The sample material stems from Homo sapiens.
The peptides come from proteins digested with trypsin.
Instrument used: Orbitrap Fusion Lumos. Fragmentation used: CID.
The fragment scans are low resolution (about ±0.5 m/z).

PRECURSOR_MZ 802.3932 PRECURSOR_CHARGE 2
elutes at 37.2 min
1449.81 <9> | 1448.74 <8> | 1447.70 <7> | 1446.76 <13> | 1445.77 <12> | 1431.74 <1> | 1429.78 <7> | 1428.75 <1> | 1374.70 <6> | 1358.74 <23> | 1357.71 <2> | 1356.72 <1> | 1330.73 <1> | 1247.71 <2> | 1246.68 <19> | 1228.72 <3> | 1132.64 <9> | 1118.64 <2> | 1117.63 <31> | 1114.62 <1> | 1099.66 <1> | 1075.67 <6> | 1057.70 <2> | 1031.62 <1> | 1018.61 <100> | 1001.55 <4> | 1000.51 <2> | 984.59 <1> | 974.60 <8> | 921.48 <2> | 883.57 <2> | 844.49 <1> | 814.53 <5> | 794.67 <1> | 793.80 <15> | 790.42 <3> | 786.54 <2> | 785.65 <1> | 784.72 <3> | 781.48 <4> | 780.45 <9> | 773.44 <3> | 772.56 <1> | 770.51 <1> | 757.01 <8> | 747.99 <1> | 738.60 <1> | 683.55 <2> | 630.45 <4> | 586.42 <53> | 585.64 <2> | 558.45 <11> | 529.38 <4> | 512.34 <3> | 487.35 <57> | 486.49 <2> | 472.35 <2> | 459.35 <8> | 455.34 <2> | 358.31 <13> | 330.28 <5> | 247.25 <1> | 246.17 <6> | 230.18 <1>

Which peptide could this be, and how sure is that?
#1 [+229.1629]-QEVPMC[+57.0215]TGPEAR (prob. 99%)

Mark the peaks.
y2 +AR at 246.17; y4 +PE at 472.35; y5 +G at 529.38; y6 +T at 630.45; y7 +C[+57.0215] at 790.42; y8 +M at 921.48; y9 +P at 1018.61; y10 +V at 1117.63; y11 +E at 1246.68; b1 +[+229.1629]-Q at 358.31; b2 +E at 487.35; b3 +V at 586.42; b4 +P at 683.55; b5 +M at 814.53; b6 +C[+57.0215] at 974.60; b7 +T at 1075.67; b8 +G at 1132.64; b10 +PE at 1358.74; b11 +A at 1429.78; y5-NH3 at 512.34; y7-NH3 at 773.44; y9-NH3 at 1001.55; y11-H2O at 1228.72; b8-H2O at 1114.62; a1 at 330.28; a2 at 459.35; a3 at 558.45; prec-H2O 2+ at 793.80; y10 M+1 at 1118.64; y11 M+1 at 1247.71

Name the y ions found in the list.
y2, y4, y5, y6, y7, y8, y9, y10 and y11.

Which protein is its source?
Constitutive coactivator of peroxisome proliferator-activated receptor gamma (FAM120B, Q96EK7), residues 411 to 422.